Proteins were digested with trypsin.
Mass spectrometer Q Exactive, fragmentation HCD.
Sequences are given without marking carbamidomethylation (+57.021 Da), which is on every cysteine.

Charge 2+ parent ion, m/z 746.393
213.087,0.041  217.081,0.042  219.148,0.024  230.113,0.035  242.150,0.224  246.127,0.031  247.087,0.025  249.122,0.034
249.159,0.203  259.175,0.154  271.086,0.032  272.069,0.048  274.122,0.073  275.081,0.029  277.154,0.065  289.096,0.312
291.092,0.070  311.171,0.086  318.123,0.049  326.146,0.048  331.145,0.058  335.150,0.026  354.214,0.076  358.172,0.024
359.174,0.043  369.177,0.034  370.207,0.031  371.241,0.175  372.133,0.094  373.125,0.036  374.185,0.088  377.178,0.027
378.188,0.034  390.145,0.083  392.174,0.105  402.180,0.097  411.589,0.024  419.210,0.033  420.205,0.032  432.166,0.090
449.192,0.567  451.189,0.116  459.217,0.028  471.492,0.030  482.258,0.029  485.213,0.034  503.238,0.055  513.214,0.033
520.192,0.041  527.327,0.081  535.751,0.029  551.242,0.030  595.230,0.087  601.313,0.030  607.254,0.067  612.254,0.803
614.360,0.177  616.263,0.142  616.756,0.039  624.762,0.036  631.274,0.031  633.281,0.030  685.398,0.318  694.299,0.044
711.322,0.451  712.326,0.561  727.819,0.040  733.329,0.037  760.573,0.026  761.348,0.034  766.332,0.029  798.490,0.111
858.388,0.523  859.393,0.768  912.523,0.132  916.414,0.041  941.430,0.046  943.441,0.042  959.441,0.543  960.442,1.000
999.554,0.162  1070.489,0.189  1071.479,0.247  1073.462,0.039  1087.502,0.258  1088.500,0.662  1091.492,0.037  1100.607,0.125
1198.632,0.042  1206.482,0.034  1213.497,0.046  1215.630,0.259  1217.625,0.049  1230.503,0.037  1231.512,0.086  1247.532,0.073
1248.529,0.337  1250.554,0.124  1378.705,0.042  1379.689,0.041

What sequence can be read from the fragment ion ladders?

Precursor m/z 746.393 at 2+ works out to 1490.771 Da neutral mass.

We read the y series from the C-terminus, starting from water plus a proton (19.018):
y(n) 371.241: +352.223 = residues not identified by this step
y(n) 527.327: +156.086 = a gap, perhaps R, or G + V
y(n) 614.360: +87.033 = S
y(n) 685.398: +71.038 = A
y(n) 798.490: +113.092 = L/I
y(n) 912.523: +114.033 = N
y(n) 999.554: +87.031 = S
y(n) 1100.607: +101.053 = T
y(n) 1215.630: +115.023 = D
y(n) 1378.705: +163.075 = Y
What is left from the last y ion to MH+: 113.07 = L/I

b series, read from the N-terminus, beginning at a proton (1.007):
b2 277.154: +276.147 = a gap, perhaps L/I + Y
b3 392.174: +115.020 = D
b(n) 694.299: +302.125 = residues not identified by this step

Combined: LYDTSNLAS<156.086><352.223>. These steps give only the mass of each gap. Mass does not tell L from I, so L stands for either.

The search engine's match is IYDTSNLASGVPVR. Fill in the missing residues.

GV accounts for the 156.086 gap (calc. 156.090).
PVR accounts for the 352.223 gap (calc. 352.222).
Total: 1490.773 Da calculated, 1490.771 Da from the precursor.

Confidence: 99%
Assigned peaks:
| m/z | ion |
|---|---|
| 249.16 | a2 |
| 277.15 | b2 |
| 354.21 | y3-NH3 |
| 371.24 | y3 |
| 392.17 | b3 |
| 527.33 | y5 |
| 614.36 | y6 |
| 685.40 | y7 |
| 694.30 | b6 |
| 798.49 | y8 |
| 912.52 | y9 |
| 999.55 | y10 |
| 1100.61 | y11 |
| 1215.63 | y12 |
| 1378.71 | y13 |